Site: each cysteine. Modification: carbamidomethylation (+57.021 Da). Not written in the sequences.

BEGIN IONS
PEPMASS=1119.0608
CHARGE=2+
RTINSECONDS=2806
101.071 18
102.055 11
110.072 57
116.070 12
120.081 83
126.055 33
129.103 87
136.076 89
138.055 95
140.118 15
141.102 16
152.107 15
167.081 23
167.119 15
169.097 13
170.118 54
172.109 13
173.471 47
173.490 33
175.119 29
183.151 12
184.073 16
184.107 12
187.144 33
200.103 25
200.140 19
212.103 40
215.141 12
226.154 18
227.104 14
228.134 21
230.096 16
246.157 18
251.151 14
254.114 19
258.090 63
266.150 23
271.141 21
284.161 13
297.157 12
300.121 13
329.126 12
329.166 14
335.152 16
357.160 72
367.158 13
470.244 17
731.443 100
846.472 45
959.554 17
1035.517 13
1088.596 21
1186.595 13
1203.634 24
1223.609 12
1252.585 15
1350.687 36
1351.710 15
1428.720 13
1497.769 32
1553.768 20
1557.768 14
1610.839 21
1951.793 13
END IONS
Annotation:
* 175.119 = y1
* 246.157 = y2
* 731.443 = y6
* 846.472 = y7
* 959.554 = y8
* 1088.596 = y9
* 1203.634 = y10
* 1350.687 = y11
* 1497.769 = y12
* 1610.839 = y13
* 200.103 = b2
* 271.141 = b3
* 1186.595 = y10-NH3
* 254.114 = b3-NH3
* 101.071 = a1
* 172.109 = a2
* 357.160 = int PCV
* 470.244 = int PCVL
* 102.055 = immonium E
* 120.081 = immonium F
Ranked matches:
- QAAPCVLFFDELDSIAK(+86.04)AR - likely, 65%
- anything else - unlikely, 35%

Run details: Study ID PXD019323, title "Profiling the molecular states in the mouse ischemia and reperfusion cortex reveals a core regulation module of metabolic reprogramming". The material is from Mus musculus. The study examines how lactate accumulating during the ischemia stage of ischemic stroke affects brain injury through protein lysine lactylation. Label-free proteome and lactylproteome profiling compared mouse ischemic cortex from sham mice, mice after 6 h ischemia, and mice after 1.5 h ischemia plus 24 h reperfusion, with three replicates per group. The digest was prepared with trypsin. Run on Q Exactive Plus, fragmented with HCD.